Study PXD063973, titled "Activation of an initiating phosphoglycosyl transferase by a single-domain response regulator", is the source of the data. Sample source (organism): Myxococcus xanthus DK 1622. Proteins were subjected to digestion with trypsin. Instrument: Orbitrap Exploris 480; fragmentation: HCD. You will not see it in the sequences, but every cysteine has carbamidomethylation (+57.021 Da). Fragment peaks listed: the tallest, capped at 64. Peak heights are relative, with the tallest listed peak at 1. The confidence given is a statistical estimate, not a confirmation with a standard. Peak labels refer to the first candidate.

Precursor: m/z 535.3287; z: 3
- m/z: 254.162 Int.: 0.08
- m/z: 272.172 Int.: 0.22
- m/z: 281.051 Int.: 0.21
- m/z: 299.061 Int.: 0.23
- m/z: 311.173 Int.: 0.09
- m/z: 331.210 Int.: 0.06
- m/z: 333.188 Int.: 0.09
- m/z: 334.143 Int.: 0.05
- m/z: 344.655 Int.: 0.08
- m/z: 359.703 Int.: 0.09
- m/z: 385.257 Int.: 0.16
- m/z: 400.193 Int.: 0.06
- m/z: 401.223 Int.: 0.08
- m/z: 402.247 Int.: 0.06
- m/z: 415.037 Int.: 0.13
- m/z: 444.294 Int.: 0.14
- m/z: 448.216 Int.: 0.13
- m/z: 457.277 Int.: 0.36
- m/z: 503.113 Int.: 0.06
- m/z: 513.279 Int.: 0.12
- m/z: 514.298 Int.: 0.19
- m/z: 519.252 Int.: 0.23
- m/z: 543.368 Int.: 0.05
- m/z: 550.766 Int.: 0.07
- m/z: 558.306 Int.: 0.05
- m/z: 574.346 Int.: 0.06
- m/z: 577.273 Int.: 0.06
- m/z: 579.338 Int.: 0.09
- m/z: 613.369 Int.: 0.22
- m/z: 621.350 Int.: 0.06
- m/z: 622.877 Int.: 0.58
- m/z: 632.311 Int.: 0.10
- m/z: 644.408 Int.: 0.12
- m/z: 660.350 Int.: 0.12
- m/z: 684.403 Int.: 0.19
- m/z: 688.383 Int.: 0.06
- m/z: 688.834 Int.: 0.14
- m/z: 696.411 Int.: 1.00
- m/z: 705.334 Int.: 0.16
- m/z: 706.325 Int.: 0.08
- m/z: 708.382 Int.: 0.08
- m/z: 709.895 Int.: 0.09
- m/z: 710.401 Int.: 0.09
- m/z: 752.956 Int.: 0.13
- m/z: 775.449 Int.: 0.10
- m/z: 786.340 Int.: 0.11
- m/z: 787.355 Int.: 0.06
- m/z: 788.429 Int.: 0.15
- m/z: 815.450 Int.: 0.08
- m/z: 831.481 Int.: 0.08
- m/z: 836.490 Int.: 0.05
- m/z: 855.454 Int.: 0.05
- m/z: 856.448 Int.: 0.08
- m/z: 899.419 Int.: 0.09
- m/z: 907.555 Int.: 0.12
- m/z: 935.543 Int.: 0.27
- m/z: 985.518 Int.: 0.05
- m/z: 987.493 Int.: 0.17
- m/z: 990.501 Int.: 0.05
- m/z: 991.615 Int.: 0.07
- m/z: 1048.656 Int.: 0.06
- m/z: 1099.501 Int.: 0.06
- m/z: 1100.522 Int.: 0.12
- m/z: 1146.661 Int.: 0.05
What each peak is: 696.41 y13++ | 622.88 b12++ | 457.28 b4 | 613.37 y6 | 684.40 y7 | 752.96 y14++ | 311.17 internal VPN | 991.62 b9 | 574.35 b11++
What it could be: {"VIFPRPPLAGVPNVK": "98%"}
Elemental formula: C77H126N20O17; Monoisotopic mass: 1602.9610 Da; Precursor error: +2.0 ppm; Bonds covered: 7 of 14; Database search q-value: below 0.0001; Protein: LarA-like N-terminal domain-containing protein (MXAN_1529, Q1DC42); Species: Myxococcus xanthus; Precursor neutral mass: 1602.964 Da
Apparently also in the isolation window: AHYDLEGLWADASR [z=3] - 333.19 y3 | 448.22 y4 | 519.25 y5 | 705.33 y6 | 786.34 b7 | 899.42 b8